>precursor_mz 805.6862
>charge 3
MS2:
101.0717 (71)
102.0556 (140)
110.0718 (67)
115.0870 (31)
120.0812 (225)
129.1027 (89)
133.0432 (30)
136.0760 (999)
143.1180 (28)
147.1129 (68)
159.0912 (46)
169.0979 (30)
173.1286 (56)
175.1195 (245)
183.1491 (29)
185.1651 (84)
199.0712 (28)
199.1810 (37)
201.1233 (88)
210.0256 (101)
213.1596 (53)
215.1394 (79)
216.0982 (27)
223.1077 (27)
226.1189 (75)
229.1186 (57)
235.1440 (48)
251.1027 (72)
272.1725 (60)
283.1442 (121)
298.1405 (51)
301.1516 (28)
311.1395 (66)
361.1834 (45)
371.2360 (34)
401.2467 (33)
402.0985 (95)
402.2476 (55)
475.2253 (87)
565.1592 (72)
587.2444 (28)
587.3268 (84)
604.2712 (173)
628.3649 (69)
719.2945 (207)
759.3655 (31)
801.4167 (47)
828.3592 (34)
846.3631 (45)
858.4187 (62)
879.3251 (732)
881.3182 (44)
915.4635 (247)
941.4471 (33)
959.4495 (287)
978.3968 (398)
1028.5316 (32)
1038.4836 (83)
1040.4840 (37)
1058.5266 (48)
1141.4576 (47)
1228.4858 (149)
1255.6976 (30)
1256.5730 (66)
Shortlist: {"IVGTC(+57.02)DLAEVESYVC(+57.02)DENGER": "very high, 99%"}
Modified residues: carbamidomethylation on C5 and carbamidomethylation on C15
Bonds covered: 13 of 20
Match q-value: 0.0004
Organism: Trypanosoma brucei
Order not shown by the fragments: I1-V2, G3-L7, A8-E9, G19-E20
Fragment assignments:
imm E: 102.06
imm C(cam): 133.04
imm Y: 136.08
y1: 175.12
a2: 185.17
internal DL-CO: 201.12
b2: 213.16
internal SY-CO: 223.11
internal DL: 229.12
internal SY: 251.10
y3: 361.18
y4: 475.23
y5-NH3: 587.24
y5: 604.27
y6: 719.29
b7: 759.37
y7: 879.33
b9-H2O: 941.45
b9: 959.45
y8: 978.40
b10: 1058.53
y9: 1141.46
y10: 1228.49
b12-H2O: 1256.57

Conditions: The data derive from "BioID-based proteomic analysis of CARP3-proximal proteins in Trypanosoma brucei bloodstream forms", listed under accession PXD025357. Biological source: Trypanosoma brucei. Sample details: material: cells; time: bloodstream form. Proteolytic enzyme: trypsin. These spectra were measured on Q Exactive. The peak lists were processed by MaxQuant, which moves fragments of known charge to their 1+ m/z.